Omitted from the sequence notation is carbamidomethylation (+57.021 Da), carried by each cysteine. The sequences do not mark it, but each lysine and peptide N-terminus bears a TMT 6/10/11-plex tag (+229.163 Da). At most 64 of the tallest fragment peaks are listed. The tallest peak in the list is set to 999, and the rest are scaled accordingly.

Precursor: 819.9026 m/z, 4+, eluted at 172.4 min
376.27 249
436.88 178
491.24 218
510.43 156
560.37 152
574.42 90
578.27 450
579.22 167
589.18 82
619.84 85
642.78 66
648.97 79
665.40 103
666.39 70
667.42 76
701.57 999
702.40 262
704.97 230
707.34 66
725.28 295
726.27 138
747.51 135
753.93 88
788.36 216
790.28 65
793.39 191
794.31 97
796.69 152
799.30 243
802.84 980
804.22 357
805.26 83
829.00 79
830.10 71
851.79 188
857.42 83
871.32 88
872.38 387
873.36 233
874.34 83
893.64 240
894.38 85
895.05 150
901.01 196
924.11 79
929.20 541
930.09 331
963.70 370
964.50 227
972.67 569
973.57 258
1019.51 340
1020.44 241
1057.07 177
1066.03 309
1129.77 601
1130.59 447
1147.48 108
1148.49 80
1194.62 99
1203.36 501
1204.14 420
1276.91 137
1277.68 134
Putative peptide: VQHAPPEMGPQPSAEASWQFFM[Oxidation]SDK 99%
Mods: oxidation on M22
Molecular formula: C141[13C]8H220N34[15N]2O43S2
Calculated monoisotopic mass: 3275.5786 Da
Precursor mass error: +0.8 ppm
Share of listed intensity explained: 52%
Cleavages seen: 14 of 24
Protein match: S-arrestin (Sag, P20443)
Position in protein: 178-202
Order taken from the database: V1-A4, P5-Q11, P12-S13
Fragment ions:
376.27  y1
436.88  y5++
491.24  y2
510.43  y6++
560.37  b8++ or y3-H2O
574.42  y7++
578.27  y3
579.22  y3 M+1
665.40  b4
667.42  y8++
701.57  b11++
707.34  y4-H2O
725.28  y4
726.27  y4 M+1
793.39  b13++
829.00  b14++
872.38  y5
873.36  y5 M+1
893.64  b15++
929.20  b16++
972.67  b17++
1019.51  y6
1020.44  y6 M+1
1129.77  b19++
1147.48  y7
1148.49  y7 M+1
1203.36  b20++
1276.91  b21++

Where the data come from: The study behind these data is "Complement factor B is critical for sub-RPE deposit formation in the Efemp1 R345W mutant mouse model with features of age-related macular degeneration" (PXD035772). The sample was prepared from Mus musculus. Digest: trypsin. For these measurements the instrument was Orbitrap Fusion Lumos and fragmentation was done by CID. The fragment scans are low resolution (about ±0.5 m/z).